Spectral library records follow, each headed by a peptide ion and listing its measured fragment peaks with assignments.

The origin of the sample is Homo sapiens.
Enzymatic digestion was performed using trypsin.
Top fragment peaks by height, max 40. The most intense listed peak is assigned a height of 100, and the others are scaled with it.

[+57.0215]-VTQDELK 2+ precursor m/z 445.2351
m/z 733.374, intensità 100.0 [y6]; m/z 615.302, intensità 42.1 [y5-NH3]; m/z 632.326, intensità 36.5 [y5]; m/z 504.265, intensità 24.9 [y4]; m/z 474.183, intensità 20.7 [internal-TQDE]; m/z 389.242, intensità 16.6 [y3];
m/z 345.143, intensità 15.5 [internal-TQD]; m/z 614.317, intensità 15.3 [y5-H2O]; m/z 745.366, intensità 13.5; m/z 597.288, intensità 12.0; m/z 245.077, intensità 11.9 [internal-DE]; m/z 373.135, intensità 10.6 [internal-QDE];
m/z 456.175, intensità 10.6; m/z 371.229, intensità 10.1 [y3-H2O]; m/z 260.197, intensità 9.9 [y2]; m/z 230.115, intensità 9.5 [internal-TQ]; m/z 358.159, intensità 9.3 [internal-DEL]; m/z 240.131, intensità 8.7 [b2-H2O];
m/z 258.143, intensità 8.4 [b2]; m/z 733.340, intensità 7.7; m/z 334.671, intensità 7.4; m/z 572.243, intensità 7.3; m/z 587.270, intensità 6.9; m/z 405.182, intensità 6.8;
m/z 602.276, intensità 6.7; m/z 355.124, intensità 6.6 [internal-QDE-H2O]; m/z 716.362, intensità 6.4; m/z 546.341, intensità 6.3; m/z 267.128, intensità 6.1; m/z 325.133, intensità 5.8;
m/z 312.157, intensità 5.8; m/z 777.423, intensità 5.6; m/z 324.164, intensità 5.5; m/z 207.113, intensità 5.4; m/z 235.083, intensità 5.4; m/z 383.156, intensità 5.3;
m/z 540.238, intensità 5.3; m/z 372.209, intensità 5.2 [y3-NH3]; m/z 397.138, intensità 5.2; m/z 456.207, intensità 5.2
Assignment confidence: 0.85